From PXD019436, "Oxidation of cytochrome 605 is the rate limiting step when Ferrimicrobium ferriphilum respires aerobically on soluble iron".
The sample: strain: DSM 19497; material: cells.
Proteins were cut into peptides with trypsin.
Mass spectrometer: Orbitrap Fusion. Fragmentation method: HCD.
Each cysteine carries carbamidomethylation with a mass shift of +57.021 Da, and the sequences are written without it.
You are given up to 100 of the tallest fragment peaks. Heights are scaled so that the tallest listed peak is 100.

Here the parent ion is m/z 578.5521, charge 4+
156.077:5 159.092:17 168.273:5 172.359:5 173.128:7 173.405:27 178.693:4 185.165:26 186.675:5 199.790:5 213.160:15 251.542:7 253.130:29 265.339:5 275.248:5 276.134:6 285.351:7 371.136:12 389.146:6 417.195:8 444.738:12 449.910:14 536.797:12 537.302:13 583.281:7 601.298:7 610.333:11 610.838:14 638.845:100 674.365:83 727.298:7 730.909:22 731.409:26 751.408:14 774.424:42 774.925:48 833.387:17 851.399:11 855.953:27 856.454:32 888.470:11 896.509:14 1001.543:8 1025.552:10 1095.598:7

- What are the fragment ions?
  y1 at 156.077, y2 at 253.130, y7 at 751.408, y8 at 888.470, y8++ at 444.738, y9 at 1001.543, y10++ at 536.797, y11++ at 610.333, y12++ at 638.845, y13++ at 674.365, y13+++ at 449.910, y14++ at 730.909, y15++ at 774.424, y16++ at 855.953, b2 at 213.160, b5 at 601.298, b7 at 851.399, b5-H2O at 583.281, b7-H2O at 833.387, a2 at 185.165, internal AGF at 276.134, internal DSW-H2O at 371.136, internal DSW at 389.146, imm W at 159.092, y10++ iso1 at 537.302, y11++ iso1 at 610.838, y14++ iso1 at 731.409, y15++ iso1 at 774.925, y16++ iso1 at 856.454

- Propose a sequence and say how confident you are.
  LVDSWYSLAGFALHEAGLKPH (prob. 99%)

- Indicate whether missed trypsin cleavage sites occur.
  None were missed.